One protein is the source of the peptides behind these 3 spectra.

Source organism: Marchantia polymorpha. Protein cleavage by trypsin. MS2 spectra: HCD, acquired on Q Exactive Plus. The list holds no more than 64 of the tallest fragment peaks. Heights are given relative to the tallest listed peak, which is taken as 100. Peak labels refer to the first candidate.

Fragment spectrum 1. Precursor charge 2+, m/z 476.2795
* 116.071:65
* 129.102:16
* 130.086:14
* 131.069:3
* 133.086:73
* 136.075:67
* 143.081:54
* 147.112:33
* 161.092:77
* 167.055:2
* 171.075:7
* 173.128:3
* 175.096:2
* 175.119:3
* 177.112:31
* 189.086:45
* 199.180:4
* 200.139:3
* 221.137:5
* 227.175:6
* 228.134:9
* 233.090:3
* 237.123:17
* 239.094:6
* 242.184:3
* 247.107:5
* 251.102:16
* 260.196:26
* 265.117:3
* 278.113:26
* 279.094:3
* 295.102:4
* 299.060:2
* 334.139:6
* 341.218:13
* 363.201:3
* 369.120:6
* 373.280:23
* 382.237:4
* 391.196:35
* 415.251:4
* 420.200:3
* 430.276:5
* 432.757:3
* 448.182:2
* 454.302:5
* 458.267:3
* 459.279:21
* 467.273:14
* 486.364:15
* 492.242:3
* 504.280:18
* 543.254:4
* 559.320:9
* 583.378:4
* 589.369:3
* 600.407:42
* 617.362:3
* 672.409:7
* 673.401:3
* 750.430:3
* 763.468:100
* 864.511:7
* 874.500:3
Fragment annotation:
  129.102 y1-H2O
  130.086 y1-NH3
  136.075 imm. Y
  147.112 y1
  161.092 a2
  171.075 b2-H2O
  189.086 b2
  199.180 int. IL-CO
  200.139 int. NI-CO
  227.175 int. IL
  228.134 int. NI
  237.123 int. TY-CO
  242.184 y2-H2O
  247.107 int. TY-H2O
  260.196 y2
  265.117 int. TY
  278.113 int. YN
  334.139 b3-H2O
  341.218 int. NIL
  373.280 y3
  382.237 y6^2+
  391.196 int. YNI
  432.757 y7^2+
  448.182 b4-H2O
  454.302 int. NILL
  467.273 p-H2O^2+
  486.364 y4
  492.242 int. TYNI
  504.280 int. YNIL
  583.378 y5-NH3
  600.407 y5
  763.468 y6
  864.511 y7
Sequences that fit: {"STYNILLK": "99%"}

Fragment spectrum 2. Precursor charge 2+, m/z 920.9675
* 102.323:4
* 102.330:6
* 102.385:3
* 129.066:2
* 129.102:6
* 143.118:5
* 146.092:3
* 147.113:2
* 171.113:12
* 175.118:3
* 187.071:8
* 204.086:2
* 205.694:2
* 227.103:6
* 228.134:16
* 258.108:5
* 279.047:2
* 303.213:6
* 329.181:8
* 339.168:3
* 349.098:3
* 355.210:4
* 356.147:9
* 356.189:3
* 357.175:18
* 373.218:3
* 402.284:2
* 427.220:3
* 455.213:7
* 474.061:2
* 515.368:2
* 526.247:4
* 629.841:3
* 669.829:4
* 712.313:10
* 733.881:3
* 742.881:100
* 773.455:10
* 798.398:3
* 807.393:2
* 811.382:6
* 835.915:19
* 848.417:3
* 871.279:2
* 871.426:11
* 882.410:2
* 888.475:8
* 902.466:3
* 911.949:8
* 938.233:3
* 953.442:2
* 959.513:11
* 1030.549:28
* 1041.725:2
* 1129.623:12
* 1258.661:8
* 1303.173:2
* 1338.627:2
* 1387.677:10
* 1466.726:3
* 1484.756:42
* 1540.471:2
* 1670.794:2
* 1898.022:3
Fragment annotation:
  129.066 int. AG
  129.102 y1-H2O
  143.118 a2
  147.113 y1
  171.113 b2
  187.071 int. GE
  227.103 int. EP
  228.134 b3
  258.108 int. AGE
  303.213 y2
  329.181 a4
  339.168 b4-H2O
  356.147 int. EPE
  357.175 b4
  402.284 y3
  455.213 int. PEEV
  515.368 y4
  526.247 int. PEEVA
  629.841 y11^2+
  712.313 b7
  733.881 y13-H2O^2+
  742.881 y13^2+
  773.455 y6
  798.398 y14-H2O^2+
  807.393 y14^2+
  811.382 b8
  835.915 y15^2+
  871.426 y16^2+
  882.410 b9
  888.475 y7
  911.949 p-H2O^2+
  953.442 b10
  959.513 y8
  1030.549 y9
  1129.623 y10
  1258.661 y11
  1466.726 y13-H2O
  1484.756 y13
  1670.794 y15
Sequences that fit: {"VAGEPEEVAADEELVRK": "99%"}

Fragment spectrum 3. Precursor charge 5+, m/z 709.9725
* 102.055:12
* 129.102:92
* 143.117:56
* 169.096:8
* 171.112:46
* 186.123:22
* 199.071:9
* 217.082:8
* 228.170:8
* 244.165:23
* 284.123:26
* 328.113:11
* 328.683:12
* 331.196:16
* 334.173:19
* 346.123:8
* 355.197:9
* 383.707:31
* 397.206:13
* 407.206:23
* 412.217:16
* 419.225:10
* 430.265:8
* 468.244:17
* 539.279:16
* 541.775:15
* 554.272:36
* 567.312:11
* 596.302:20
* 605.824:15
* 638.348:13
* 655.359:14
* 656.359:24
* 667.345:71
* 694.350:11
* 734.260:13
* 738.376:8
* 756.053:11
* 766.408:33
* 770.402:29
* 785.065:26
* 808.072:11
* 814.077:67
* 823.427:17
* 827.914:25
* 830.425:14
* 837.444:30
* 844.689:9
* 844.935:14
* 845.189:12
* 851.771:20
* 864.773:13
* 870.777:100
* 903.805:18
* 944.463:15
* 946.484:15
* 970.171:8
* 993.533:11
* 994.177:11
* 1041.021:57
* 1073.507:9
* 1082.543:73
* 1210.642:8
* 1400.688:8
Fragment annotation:
  102.055 imm. E
  129.102 y1-H2O
  143.117 a2
  169.096 int. AP
  171.112 b2
  186.123 int. GK
  199.071 int. DT-H2O
  217.082 int. DT
  228.170 int. VK
  244.165 y2
  284.123 int. PAD
  328.113 int. DTE-H2O
  328.683 y6^2+
  331.196 y3
  346.123 int. DTE
  355.197 int. KPE
  397.206 int. PADL
  412.217 int. GKPE
  430.265 y4
  468.244 int. PADLA
  539.279 int. PADLAA
  541.775 y10^2+
  567.312 b6
  605.824 y11^2+
  638.348 b7
  655.359 y12^2+
  656.359 y6
  694.350 y19^3+
  756.053 y21^3+
  766.408 b9
  770.402 y7
  785.065 y22^3+
  814.077 y23^3+
  827.914 y15^2+
  837.444 b10
  851.771 y24^3+
  870.777 y25^3+
  903.805 y26^3+
  946.484 y28^3+
  970.171 y29^3+
  993.533 b12
  1041.021 y19^2+
  1082.543 y10
  1210.642 y11
Sequences that fit: {"VAPADLAAGAVGLSSGKPETVDTEVKPSQNPEVSPK": "99%"}

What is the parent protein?
Clu domain-containing protein (Mp_6g08800, A0AAF6BQ08).

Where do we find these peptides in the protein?
VAPADLAAGAVGLSSGKPETVDTEVKPSQNPEVSPK (20-55), VAGEPEEVAADEELVRK (780-796), STYNILLK (1273-1280).

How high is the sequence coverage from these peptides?
In residues: 61 of 1500, or 4%.